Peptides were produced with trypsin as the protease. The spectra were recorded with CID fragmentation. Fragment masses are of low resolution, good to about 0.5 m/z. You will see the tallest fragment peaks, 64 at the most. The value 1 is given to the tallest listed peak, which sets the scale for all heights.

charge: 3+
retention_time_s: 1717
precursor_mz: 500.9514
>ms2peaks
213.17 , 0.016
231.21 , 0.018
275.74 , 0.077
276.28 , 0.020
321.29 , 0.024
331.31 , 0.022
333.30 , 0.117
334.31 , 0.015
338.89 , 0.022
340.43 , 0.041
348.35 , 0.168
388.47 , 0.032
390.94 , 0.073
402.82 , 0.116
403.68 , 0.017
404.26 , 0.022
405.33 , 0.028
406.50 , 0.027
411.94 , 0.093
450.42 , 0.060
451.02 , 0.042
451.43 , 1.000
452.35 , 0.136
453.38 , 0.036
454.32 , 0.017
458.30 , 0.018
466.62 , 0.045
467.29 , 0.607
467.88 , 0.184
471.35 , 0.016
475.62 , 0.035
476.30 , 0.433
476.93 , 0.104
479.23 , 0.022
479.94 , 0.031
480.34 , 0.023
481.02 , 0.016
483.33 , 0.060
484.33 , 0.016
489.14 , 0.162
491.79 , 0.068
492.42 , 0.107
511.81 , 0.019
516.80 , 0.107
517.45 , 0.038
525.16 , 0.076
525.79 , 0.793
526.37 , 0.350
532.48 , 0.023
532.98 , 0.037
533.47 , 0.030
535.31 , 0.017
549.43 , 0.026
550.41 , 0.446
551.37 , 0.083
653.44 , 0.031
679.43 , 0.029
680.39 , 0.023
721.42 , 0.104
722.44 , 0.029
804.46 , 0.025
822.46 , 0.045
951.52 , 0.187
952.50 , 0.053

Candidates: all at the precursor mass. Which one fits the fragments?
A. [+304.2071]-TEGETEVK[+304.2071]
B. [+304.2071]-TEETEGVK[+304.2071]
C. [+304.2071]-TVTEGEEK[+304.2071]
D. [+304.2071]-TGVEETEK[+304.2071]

A = [+304.2071]-TEGETEVK[+304.2071]. In terms of matched b and y ions, the counts are 12 for A, 7 for B, 2 for C and 3 for D.

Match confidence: high, 99%
Explained peaks:
mz,ion
390.94,y4++
402.82,b5-H2O++
411.94,b5++
451.43,y1
452.35,y1 isotope
467.29,b6-H2O++
476.30,b6++
516.80,b7-H2O++
525.79,b7++
532.48,y2-H2O
533.47,y2-NH3
550.41,y2
551.37,y2 isotope
679.43,y3
721.42,b4
722.44,b4 isotope
804.46,b5-H2O
822.46,b5
951.52,b6
952.50,b6 isotope